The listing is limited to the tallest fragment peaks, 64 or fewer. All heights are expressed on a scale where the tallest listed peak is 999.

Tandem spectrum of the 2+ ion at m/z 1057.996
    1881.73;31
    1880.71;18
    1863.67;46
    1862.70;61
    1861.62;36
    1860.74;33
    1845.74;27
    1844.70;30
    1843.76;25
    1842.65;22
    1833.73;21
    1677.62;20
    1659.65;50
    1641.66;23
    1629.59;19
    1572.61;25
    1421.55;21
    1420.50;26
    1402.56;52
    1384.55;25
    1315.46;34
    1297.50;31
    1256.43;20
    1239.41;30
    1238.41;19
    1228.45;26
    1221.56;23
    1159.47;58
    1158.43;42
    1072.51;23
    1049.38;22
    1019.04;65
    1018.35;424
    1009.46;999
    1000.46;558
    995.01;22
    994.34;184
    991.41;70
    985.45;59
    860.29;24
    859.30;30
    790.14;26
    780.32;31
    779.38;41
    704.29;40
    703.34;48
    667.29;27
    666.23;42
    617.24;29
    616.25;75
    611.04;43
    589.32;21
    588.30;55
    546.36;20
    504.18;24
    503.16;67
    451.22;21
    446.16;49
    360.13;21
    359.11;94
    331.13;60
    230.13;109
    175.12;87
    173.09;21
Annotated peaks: {"y1 +R": 175.12, "y3 +YI": 451.22, "y5 +SQ": 666.23, "y6 +L": 779.38, "y9 +SYE": 1158.43, "b1 +(+229.16)-E": 359.11, "b2 +S": 446.16, "b3 +G": 503.16, "b4 +L": 616.25, "b5 +S": 703.34, "b7-98": 859.30, "b10-98": 1238.41, "a1": 331.13, "a4": 588.30, "precursor-98(2+)": 1009.46, "b1 13C": 360.13, "b3 13C": 504.18, "b4 13C": 617.24}
Plausible peptides:
1. (+229.16)-ESGLSSS(+79.97)SYELSQYIR [0.50]
2. (+229.16)-ESGLSS(+79.97)SSYELSQYIR [0.20]
3. (+229.16)-ESGLSSSS(+79.97)YELSQYIR [0.20]
4. (+229.16)-ESGLS(+79.97)SSSYELSQYIR [0.05]
Too few site-determining ions to place the modification firmly.
Protein match: Protein transport protein Sec16B (SEC16B, Q96JE7)
Location: 228-243
Taxon: Homo sapiens
Measured neutral mass: 2113.977 Da

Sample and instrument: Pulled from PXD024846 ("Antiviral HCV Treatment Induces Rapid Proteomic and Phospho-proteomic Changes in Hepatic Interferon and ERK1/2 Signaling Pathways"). The sample was taken from Homo sapiens. Note that the instrument was Orbitrap Fusion. Fragment masses are of low resolution, good to about 0.5 m/z.